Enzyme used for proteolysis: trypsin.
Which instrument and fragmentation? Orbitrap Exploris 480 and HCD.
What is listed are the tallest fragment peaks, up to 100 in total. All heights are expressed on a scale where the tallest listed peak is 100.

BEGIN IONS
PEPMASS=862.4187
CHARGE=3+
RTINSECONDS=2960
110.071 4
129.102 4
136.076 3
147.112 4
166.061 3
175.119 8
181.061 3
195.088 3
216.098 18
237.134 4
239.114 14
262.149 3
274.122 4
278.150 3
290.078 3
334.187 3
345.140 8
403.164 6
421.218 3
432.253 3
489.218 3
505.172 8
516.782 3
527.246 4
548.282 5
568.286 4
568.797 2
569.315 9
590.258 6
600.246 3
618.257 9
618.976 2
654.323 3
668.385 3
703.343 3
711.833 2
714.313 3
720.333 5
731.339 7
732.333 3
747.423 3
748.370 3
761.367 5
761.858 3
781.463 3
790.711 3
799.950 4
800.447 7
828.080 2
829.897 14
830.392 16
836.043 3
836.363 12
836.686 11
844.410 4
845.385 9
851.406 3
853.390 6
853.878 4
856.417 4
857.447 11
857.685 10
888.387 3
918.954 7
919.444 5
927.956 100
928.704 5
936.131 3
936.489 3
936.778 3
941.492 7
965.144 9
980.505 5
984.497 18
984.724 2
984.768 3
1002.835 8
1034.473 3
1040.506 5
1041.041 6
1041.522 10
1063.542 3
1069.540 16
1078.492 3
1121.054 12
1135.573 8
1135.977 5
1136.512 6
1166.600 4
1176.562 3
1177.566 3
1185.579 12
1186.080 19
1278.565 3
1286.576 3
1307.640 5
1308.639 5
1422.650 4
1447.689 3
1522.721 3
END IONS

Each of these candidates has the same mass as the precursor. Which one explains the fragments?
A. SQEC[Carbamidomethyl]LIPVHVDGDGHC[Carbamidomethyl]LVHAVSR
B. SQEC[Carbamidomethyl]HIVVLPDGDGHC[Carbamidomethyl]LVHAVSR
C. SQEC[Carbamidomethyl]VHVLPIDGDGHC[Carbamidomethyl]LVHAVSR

Which one? A, SQEC[Carbamidomethyl]LIPVHVDGDGHC[Carbamidomethyl]LVHAVSR. b and y ion matches: 25 for A, 19 for B and 19 for C.

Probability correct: 99%
Annotated peaks:
mz,ion
175.119,y1
262.149,y2
432.253,y4
569.315,y5
668.385,y6
781.463,y7
941.492,y8
1135.573,y10
568.286,y10(2+)
1307.640,y12
654.323,y12(2+)
1422.650,y13
711.833,y13(2+)
761.367,y14(2+)
829.897,y15(2+)
927.956,y17(2+)
984.497,y18(2+)
1041.041,y19(2+)
1121.054,y20(2+)
1185.579,y21(2+)
216.098,b2
345.140,b3
505.172,b4
618.257,b5
731.339,b6
918.954,y17-18(2+)
919.444,y17-17(2+)
1176.562,y21-18(2+)
600.246,b5-18
714.313,b6-17
590.258,a5
703.343,a6
856.417,p-18(3+)
195.088,int GH
237.134,int VH
274.122,int C[Carbamidomethyl]L
290.078,int EC[Carbamidomethyl]
334.187,int PVH
403.164,int EC[Carbamidomethyl]L
548.282,int PVHVD
110.071,Imm-H
830.392,y15(2+) iso1
1186.080,y21(2+) iso1
1308.639,y12 iso1